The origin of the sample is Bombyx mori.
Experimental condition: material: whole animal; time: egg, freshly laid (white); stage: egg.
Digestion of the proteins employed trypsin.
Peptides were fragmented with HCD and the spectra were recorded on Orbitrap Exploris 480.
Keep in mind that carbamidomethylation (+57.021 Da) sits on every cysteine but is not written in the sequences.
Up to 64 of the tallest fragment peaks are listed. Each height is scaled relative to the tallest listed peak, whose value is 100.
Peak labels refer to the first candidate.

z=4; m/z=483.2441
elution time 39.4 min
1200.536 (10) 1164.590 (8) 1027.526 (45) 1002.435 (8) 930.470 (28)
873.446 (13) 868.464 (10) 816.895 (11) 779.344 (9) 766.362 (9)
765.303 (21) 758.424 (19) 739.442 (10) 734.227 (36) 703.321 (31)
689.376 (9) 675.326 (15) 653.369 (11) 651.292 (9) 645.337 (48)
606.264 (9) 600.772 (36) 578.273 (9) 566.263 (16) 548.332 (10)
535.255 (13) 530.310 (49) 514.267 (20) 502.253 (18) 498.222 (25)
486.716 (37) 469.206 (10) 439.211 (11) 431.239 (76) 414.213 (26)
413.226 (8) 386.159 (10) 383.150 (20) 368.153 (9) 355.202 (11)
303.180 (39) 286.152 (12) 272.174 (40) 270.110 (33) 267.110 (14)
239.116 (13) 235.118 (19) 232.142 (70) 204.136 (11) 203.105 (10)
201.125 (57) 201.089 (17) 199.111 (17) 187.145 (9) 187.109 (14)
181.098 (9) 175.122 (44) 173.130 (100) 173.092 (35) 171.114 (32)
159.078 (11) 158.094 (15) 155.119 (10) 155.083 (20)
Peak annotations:
mz,ion
175.122,y1
303.180,y2
431.239,y3
530.310,y4
645.337,y5
758.424,y6
873.446,y7
930.470,y8
1027.526,y9
514.267,y9^2
1164.590,y10
816.895,y14^2
201.125,b2
158.094,y1-NH3
286.152,y2-NH3
413.226,y3-H2O
414.213,y3-NH3
173.130,a2
155.083,int(PG)
171.114,int(TP-CO)
181.098,int(TP-H2O)
199.111,int(TP)
203.105,int(TT)
239.116,int(TH)
267.110,int(HE)
270.110,int(PGD)
469.206,int(TTHE)
498.222,int(PGDID)
566.263,int(PTTHE)
703.321,int(PTTHEH)
Sequence: VTPTTHEHPGDIDVQQR [high, 99%]
Matched intensity: 59%
Protein match: Piwi-like protein Siwi (Siwi, A8D8P8)
Location: 78-94
Organism: Bombyx mori
Measured neutral mass: 1928.947 Da
Residues the ladder does not order: V1-T2, T4-E7